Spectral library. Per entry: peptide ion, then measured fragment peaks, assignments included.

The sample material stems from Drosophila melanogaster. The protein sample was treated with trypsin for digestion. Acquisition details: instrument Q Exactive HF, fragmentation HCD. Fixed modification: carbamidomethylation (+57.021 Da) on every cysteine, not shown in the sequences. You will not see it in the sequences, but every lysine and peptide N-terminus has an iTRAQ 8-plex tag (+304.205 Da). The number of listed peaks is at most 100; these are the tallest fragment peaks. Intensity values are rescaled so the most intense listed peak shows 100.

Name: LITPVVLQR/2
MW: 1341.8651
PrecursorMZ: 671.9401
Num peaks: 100
100.112 16
101.071 26 Q immonium
102.055 27
103.054 5
110.071 51
112.087 11 R-NH3 immonium
126.055 5
127.086 5
129.065 4
129.102 16
130.067 5
130.086 9
133.043 4
133.060 5
136.075 40
139.086 21
141.055 8
141.093 22
141.102 27
143.100 68
145.099 22
145.109 40
147.108 35
149.116 12
155.069 5
155.080 7
157.097 11
158.092 11 y(1)-NH3
159.091 4
159.103 12
160.087 12
161.110 23
162.094 12
163.097 16
163.110 14
165.117 13
166.101 29
167.081 5
169.097 4
169.133 21
170.099 6
173.092 5
175.119 53 y(1)
181.097 5
183.112 5
183.149 9
187.089 4
187.125 6
188.110 22
197.128 16
199.107 4
201.122 5
201.182 100
203.183 30
205.190 12
212.102 15
213.086 4
215.120 4
217.133 14
219.149 5
219.193 56
221.193 17
229.117 4
231.112 4
242.150 5
244.092 4
245.128 14
251.141 13
281.112 11
286.150 11 y(2)-NH3
296.196 10
298.173 6
303.176 5 y(2)
304.224 6
305.208 36 whole tag
338.174 12
374.169 4
376.245 5
390.297 12 a(1)
399.234 8 y(3)-NH3
404.275 4
418.293 65 b(1)
420.234 15
451.315 39
452.275 12
513.313 5
515.329 4 y(4)
521.281 11
531.377 14 b(2)
551.275 4
632.422 5 b(3)
711.444 21 y(6)
730.366 4
731.370 5
767.383 14
812.490 11 y(7)
813.503 4
925.578 29 y(8)
1038.665 39
1197.778 5
ID confidence: near certain, 99%

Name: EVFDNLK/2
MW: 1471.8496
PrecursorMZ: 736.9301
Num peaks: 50
101.071 7
101.088 4
102.055 4 E immonium
104.053 3
110.071 22
126.054 5
129.065 4
130.068 6
136.075 4
139.086 7
141.092 11
141.102 15
143.100 38
145.099 11
145.109 32
147.108 24
149.116 7
157.097 5
159.103 7
161.110 18
163.110 5
165.117 4
166.101 4
175.118 12
188.110 6
201.182 100
203.183 30
205.189 17
219.192 48
221.193 11
301.695 4
304.221 4
305.208 18 whole tag
348.249 7
376.245 12
406.254 5 a(1)
434.249 76 b(1)
451.315 32 y(1)
472.286 6
489.328 6
505.321 6 a(2)
533.317 32 b(2)
678.436 19 y(3)
680.385 6 b(3)
795.412 16 b(4)
909.447 20 b(5)
940.525 5 y(5)
1039.588 5 y(6)
1168.644 15
1169.646 19
ID confidence: near certain, 99%

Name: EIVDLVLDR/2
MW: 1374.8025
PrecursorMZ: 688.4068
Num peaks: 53
102.128 43
103.039 3
112.087 5 R-NH3 immonium
130.050 4
133.086 3
141.754 2
143.101 10
145.100 5
145.109 9
147.077 9
147.109 4
158.056 3
158.092 11 y(1)-NH3
161.110 3
163.112 3
166.102 3
175.104 4
175.119 100 y(1)
185.165 3
201.124 3 int DL-CO
201.183 35
203.183 3
205.190 9
215.103 5 int VD
219.192 14
221.192 3
229.119 3 int DL
273.119 11 y(2)-NH3
290.146 4 y(2)
301.158 3
301.617 3
328.185 5 int IVD
329.152 3
348.251 3
386.201 4 y(3)-NH3
403.228 5 y(3)
434.251 46 b(1)
441.268 3 int IVDL
502.299 4 y(4)
547.335 14 b(2)
615.383 45 y(5)
646.401 4 b(3)
730.405 5 y(6)
761.432 20 b(4)
829.477 12 y(7)
874.519 4 b(5)
942.560 13 y(8)
943.561 14 y(8) M+1
973.586 4 b(6)
1071.607 31
1163.062 3
1231.707 5
1232.714 8
ID confidence: near certain, 99%

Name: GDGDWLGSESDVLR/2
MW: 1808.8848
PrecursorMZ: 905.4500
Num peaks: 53
110.071 11
112.087 6 R-NH3 immonium
129.102 8
130.067 12
136.076 6
139.086 10
141.092 10
141.102 17
143.101 56
145.099 8
145.109 44
147.108 39
149.115 6
157.096 7
158.092 21 y(1)-NH3
159.091 11 W immonium
159.103 7
160.087 6
161.110 28
162.094 10
163.098 10
163.110 7
165.117 11
166.101 19
173.128 6
175.118 92 y(1)
195.111 6
201.122 6
201.182 100
203.183 26
205.190 9
219.193 51
221.193 18
223.201 6
271.176 10 y(2)-NH3
288.202 11 y(2)
305.208 22
348.252 7
362.224 14
387.270 55 y(3)
418.290 19
451.313 31
477.256 65 b(2)
547.334 18
589.327 22 y(5)
646.406 9
649.303 54 b(4)
835.388 10 b(5)
862.426 24 y(8)
975.504 27 y(9)
1161.591 38 y(10)
1333.624 31 y(12)
1505.686 39
ID confidence: near certain, 99%